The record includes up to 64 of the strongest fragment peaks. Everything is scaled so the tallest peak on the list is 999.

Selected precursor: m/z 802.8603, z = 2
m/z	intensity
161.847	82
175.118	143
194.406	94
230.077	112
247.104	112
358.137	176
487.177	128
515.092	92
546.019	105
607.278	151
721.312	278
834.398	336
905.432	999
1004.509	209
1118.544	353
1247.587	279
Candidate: NDQENVALNSSEER
How sure: 99%
PTMs: none
Formula: C62H101N21O29
Explained intensity: 87%
Bonds covered: 9 of 13
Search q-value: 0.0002
Observed mass: 1603.706 Da
Order taken from the database: N1-D2, S10-E13
Identified fragments:
175.118	y1
607.278	y5
721.312	y6
834.398	y7
905.432	y8
1004.509	y9
1118.544	y10
1247.587	y11
230.077	b2
358.137	b3
487.177	b4

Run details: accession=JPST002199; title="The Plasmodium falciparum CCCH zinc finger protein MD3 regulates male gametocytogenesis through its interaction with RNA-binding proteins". Conditions of this sample: organism: Plasmodium falciparum. The digesting enzyme was trypsin. Spectra were acquired by HCD fragmentation.